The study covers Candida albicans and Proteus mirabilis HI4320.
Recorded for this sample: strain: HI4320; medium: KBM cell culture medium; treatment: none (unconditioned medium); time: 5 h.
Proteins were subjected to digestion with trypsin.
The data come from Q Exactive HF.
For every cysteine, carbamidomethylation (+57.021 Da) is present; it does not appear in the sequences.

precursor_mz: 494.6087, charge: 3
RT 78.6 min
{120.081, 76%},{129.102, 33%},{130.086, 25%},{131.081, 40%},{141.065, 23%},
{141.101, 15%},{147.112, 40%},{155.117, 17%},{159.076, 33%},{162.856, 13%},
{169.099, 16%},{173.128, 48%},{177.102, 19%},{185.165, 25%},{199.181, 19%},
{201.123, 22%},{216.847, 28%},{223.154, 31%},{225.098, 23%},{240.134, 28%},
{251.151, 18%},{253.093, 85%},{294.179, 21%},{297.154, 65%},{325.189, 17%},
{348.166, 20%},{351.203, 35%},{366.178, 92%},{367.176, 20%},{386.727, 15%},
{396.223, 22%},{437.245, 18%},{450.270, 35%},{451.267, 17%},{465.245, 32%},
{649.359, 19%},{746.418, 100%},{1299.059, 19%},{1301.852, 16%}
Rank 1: GTVIDHIPAQVGFK, 0.99
Modifications: none; Error: +0.3 ppm; Intensity explained: 60%; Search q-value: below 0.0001; Source protein: Aspartate carbamoyltransferase regulatory chain (pyrI, B4F2M1); Protein positions: 15-28; Measured neutral mass: 1480.804 Da
Peak assignments: 120.081 imm(F); 129.102 y1-18; 130.086 y1-17; 131.081 a2; 141.065 b2-18; 147.112 y1; 159.076 b2; 240.134 b3-18; 294.179 y2; 297.154 int PAQ; 325.189 y6^2; 351.203 y3; 366.178 int IDH; 396.223 int PAQV; 450.270 y4; 465.245 int VIDH; 649.359 y6; 746.418 y7